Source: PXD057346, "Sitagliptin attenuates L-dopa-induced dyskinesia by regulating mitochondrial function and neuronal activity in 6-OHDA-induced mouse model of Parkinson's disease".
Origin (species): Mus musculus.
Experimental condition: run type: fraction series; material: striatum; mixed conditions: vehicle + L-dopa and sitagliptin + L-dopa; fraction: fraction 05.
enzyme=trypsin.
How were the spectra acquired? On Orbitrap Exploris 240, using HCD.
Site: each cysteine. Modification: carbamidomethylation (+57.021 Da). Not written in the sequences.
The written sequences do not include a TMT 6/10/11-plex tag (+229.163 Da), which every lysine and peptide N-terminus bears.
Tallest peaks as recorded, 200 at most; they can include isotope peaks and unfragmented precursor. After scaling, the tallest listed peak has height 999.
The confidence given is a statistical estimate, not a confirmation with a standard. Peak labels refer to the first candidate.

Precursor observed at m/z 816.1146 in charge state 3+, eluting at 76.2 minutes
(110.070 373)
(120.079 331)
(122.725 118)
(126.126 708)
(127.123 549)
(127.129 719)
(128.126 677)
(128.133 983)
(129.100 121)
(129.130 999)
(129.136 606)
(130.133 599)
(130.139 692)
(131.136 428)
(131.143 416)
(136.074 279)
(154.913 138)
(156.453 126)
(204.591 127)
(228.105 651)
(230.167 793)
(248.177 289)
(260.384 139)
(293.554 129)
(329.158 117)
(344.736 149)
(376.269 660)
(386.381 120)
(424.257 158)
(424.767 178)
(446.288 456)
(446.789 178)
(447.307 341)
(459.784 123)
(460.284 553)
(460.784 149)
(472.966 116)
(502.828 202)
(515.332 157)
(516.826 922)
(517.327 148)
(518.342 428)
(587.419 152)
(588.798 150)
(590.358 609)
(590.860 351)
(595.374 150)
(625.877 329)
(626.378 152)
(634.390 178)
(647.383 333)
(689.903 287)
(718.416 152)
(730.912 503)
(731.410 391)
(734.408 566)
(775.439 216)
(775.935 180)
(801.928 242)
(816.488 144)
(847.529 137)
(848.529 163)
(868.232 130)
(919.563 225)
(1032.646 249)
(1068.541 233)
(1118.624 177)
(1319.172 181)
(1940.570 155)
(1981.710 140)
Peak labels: 376.269 [y1], 447.307 [y2], 518.342 [y3], 647.383 [y4], 734.408 [y5], 1068.541 [y8], 587.419 [b1], 848.529 [b3], 424.767 [b3(2+)], 919.563 [b4], 460.284 [b4(2+)], 1032.646 [b5], 516.826 [b5(2+)], 590.358 [b6(2+)], 625.877 [b7(2+)], 689.903 [b8(2+)], 718.416 [b9(2+)], 775.439 [b10(2+)], 120.079 [immonium F], 136.074 [immonium Y], 230.167 [tag ion], 126.126 [reporter ion], 127.123 [reporter ion], 127.129 [reporter ion], 128.126 [reporter ion], 128.133 [reporter ion], 129.130 [reporter ion], 129.136 [reporter ion], 130.133 [reporter ion], 130.139 [reporter ion], 131.136 [reporter ion], 131.143 [reporter ion], 460.784 [b4(2+) iso1], 517.327 [b5(2+) iso1], 590.860 [b6(2+) iso1], 626.378 [b7(2+) iso1], 775.935 [b10(2+) iso1]
Leading candidate: KFNALFAQGNYSEAAK
Assignment confidence: secure, 99%
Elemental formula: C104[13C]12H179N24[15N]3O30; Precursor mass error: -16.5 ppm; Share of listed intensity explained: 71%; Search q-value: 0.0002